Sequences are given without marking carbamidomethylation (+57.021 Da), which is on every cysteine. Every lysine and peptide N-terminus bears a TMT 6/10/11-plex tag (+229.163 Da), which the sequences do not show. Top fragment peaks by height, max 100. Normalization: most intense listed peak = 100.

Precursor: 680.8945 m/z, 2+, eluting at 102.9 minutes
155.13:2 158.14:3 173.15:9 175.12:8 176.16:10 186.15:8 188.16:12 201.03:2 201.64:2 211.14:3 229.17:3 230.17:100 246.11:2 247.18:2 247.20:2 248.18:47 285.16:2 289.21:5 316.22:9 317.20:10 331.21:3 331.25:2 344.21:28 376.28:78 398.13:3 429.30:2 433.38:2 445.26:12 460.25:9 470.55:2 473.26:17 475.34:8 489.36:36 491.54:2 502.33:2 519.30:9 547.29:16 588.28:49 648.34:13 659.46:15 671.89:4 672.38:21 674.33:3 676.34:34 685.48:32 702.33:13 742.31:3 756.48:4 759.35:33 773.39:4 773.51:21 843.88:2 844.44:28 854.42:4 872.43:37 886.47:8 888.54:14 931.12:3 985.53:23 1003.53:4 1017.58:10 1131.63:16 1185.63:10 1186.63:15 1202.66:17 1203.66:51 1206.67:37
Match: NEDNGIIK - 0.99
Elemental formula: C53[13C]8H103N13[15N]2O19 | Monoisotopic mass: 1359.7764 Da | Mass error: -1.4 ppm | Intensity explained: 54% | Cleavages seen: 7 of 7 | Protein match: Large ribosomal subunit protein uL4 (RPL4, P36578) | Protein's organism: Homo sapiens | Observed mass: 1359.774 Da | Peptide ends: one end was not made by the enzyme | Order not shown by the fragments: none
Annotated peaks:
230.17 → cleaved tag
285.16 → int(NGI)
316.22 → a(1)
344.21 → b(1)
376.28 → y(1)
445.26 → a(2)
473.26 → b(2)
489.36 → y(2)
588.28 → b(3)
659.46 → y(4)
671.89 → p-H2O^2
672.38 → p-NH3^2
674.33 → a(4)
702.33 → b(4)
742.31 → b(5)-NH3
756.48 → y(5)-NH3
759.35 → b(5)
773.51 → y(5)
844.44 → a(6)
854.42 → b(6)-H2O
872.43 → b(6)
888.54 → y(6)
1017.58 → y(7)

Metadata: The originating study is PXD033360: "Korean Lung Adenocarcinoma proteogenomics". The origin of the sample is Homo sapiens. The sample: material: lung tissue; clinical group: never-smoker lung adenocarcinoma without EGFR or ALK alteration; extract: tryptic peptides, high-pH reversed-phase fraction, global proteome; fraction: 3. enzyme=trypsin. Fragmentation was carried out by HCD, with Q Exactive as the instrument.